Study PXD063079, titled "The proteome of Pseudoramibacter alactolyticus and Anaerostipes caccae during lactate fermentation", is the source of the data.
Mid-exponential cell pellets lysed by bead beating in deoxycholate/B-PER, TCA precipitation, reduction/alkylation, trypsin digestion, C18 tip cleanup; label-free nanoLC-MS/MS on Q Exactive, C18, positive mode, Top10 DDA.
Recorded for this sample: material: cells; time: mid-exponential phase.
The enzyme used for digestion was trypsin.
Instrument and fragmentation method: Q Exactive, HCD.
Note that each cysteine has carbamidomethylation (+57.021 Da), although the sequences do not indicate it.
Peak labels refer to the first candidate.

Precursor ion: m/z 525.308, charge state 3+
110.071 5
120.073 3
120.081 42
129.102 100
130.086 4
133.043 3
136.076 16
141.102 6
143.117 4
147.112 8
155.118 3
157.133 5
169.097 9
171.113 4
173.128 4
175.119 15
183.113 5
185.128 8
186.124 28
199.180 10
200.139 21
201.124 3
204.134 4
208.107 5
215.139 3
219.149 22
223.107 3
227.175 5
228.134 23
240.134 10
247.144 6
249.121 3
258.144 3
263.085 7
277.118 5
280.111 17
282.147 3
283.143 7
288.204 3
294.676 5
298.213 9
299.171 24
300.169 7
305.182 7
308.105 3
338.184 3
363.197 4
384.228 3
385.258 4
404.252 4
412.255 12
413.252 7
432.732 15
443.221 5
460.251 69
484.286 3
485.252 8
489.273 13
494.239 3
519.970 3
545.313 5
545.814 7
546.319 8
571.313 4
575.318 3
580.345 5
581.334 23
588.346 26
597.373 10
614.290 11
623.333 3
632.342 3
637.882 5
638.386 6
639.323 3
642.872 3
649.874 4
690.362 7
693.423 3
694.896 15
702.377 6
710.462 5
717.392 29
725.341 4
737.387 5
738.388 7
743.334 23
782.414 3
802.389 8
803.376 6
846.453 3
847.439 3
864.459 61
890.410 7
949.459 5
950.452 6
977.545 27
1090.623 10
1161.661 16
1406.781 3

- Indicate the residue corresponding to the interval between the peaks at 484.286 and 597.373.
  The spacing comes out at 113.087. That corresponds to leucine or isoleucine (L/I), residue mass 113.084.

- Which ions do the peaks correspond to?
  - y4+, 460.251
- y7+, 864.459
- immonium F, 120.081
- y6+, 717.392
- b2+, 186.124
- y8+, 977.545
- y5+, 588.346
- internal NIA, 299.171
- internal NI, 228.134
- y10++, 581.334
- internal NI-CO, 200.139
- y10+, 1161.661
- y12++, 694.896
- y1+, 175.119
- y7++, 432.732
- y8++, 489.273
- internal NIAL, 412.255
- internal LI-CO, 199.180
- y9+, 1090.623
- internal EK-H2O, 240.134
- b6+, 597.373
- b2-NH3+, 169.097
- internal IAL, 298.213
- internal IA, 185.128
- y9++ isotope, 546.319
- b4+, 413.252
- b3-NH3+, 283.143
- b3+, 300.169
- y9++, 545.814
- y11++ isotope, 638.386
- b7+, 710.462
- internal IA-CO, 157.133
- internal FE, 277.118
- y5++, 294.676
- internal LI, 227.175
- y4-NH3+, 443.221
- y11++, 637.882
- b6-NH3+, 580.345
- b12++, 649.874
- y5-NH3+, 571.313
- a4+, 385.258
- y3+, 363.197
- y7-NH3+, 847.439
- y7-H2O+, 846.453
- b5+, 484.286
- b7-NH3+, 693.423
- internal FE-CO, 249.121
- internal EK, 258.144

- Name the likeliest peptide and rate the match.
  {"GKNIALIFEKPSTR": "99%"}

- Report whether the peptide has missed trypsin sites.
  Yes, 1; the enzyme did not cut after K2.